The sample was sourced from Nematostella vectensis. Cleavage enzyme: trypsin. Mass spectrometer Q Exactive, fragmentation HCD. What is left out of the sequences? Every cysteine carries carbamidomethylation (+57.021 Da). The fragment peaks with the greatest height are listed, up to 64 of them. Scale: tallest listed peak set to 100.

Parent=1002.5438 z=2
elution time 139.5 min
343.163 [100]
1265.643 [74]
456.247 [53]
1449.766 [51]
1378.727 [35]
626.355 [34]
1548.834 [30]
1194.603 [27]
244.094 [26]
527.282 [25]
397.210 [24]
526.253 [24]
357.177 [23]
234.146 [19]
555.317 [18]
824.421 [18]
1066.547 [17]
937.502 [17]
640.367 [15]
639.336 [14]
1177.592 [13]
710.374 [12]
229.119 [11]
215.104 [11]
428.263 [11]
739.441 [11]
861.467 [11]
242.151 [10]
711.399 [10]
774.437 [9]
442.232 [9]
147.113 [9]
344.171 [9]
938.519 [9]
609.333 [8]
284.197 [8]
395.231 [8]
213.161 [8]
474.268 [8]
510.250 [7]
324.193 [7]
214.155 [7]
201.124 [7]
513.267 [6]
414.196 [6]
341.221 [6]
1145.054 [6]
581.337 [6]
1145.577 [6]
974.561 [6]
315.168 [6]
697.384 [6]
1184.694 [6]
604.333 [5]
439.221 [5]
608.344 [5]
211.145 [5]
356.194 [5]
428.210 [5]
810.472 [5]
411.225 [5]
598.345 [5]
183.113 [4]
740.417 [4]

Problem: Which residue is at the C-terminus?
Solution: Lysine, K.

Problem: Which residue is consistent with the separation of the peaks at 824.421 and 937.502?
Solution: Gap of 113.081 observed, consistent with residue mass 113.084 for leucine or isoleucine (L/I).

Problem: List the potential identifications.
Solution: VDQIVAIAQELNALEYSK
Confidence: firm, 99%

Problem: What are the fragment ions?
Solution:
- 343.163: b3
- 1265.643: y11
- 456.247: b4
- 1449.766: y13
- 1378.727: y12
- 626.355: b6
- 1548.834: y14
- 1194.603: y10
- 244.094: internal DQ
- 397.210: y3
- 526.253: y4
- 357.177: internal DQI
- 234.146: y2
- 555.317: b5
- 824.421: y7
- 1066.547: y9
- 937.502: y8
- 639.336: y5
- 710.374: y6
- 215.104: b2
- 739.441: b7
- 242.151: internal QI
- 442.232: internal IAQE
- 147.113: y1
- 609.333: b6-NH3
- 284.197: internal IVA
- 213.161: internal IV
- 214.155: internal QI-CO
- 341.221: internal QIV
- 315.168: a3
- 439.221: b4-NH3
- 608.344: b6-H2O
- 810.472: b8

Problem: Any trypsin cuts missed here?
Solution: None.

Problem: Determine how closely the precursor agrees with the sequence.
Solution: Theoretical m/z 1002.5360; mass error +7.7 ppm.